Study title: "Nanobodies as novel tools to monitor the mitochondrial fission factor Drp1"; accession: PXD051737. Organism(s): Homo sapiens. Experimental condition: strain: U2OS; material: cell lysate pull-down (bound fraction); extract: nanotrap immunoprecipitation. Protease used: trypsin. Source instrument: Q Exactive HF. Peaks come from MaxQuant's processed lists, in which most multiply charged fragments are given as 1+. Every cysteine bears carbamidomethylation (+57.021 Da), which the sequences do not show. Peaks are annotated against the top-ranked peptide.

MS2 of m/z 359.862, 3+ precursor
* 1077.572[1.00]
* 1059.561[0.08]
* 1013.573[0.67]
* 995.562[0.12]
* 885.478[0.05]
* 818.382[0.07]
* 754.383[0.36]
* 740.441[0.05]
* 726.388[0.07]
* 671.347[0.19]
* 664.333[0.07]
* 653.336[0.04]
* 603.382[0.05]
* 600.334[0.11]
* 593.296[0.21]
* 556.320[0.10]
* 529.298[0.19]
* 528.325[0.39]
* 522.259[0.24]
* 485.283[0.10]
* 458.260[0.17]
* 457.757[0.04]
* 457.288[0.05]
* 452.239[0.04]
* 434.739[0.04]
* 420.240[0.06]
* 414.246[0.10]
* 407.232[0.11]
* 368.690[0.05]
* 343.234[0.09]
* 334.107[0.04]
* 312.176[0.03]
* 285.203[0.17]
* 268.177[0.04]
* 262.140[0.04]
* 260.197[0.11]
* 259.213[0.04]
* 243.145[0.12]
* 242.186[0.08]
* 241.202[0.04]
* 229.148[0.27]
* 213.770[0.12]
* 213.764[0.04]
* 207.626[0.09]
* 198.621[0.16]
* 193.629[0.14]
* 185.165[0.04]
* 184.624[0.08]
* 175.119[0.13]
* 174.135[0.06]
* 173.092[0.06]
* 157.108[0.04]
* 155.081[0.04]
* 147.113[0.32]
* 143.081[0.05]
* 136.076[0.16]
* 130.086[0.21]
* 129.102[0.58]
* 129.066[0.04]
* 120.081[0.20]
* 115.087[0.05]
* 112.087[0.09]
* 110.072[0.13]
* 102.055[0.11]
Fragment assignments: 102.055 is immonium E; 112.087 is immonium R-NH3; 129.102 is y1-H2O; 130.086 is y1-NH3; 147.113 is y1; 198.621 is b3-H2O 2+; 207.626 is b3 2+; 242.186 is y2-H2O; 243.145 is b4 2+; 260.197 is y2; 268.177 is b2-NH3; 285.203 is b2; 334.107 is int(ADM(ox)); 343.234 is y3-CH4SO; 407.232 is y3; 414.246 is b3; 457.288 is a4; 458.260 is y4-CH4SO; 485.283 is b4; 522.259 is y4; 528.325 is a5; 529.298 is y5-CH4SO; 556.320 is b5; 593.296 is y5; 600.334 is y6-CH4SO; 653.336 is b6-H2O; 664.333 is y6; 671.347 is b6; 754.383 is b7-CH4SO; 818.382 is b7; 1077.572 is precursor
Best candidate: RKEAADM(ox)LK
Match confidence: confident, 99%
Other contenders: none
Modifications: oxidation on M7; Chemical formula: C44H80N14O15S; Bonds covered: 7 of 8; From protein: Dynamin-1-like protein (DNM1L, O00429); Protein's organism: Homo sapiens; Precursor neutral mass: 1076.564 Da; Stretches of unproven order: R1-K2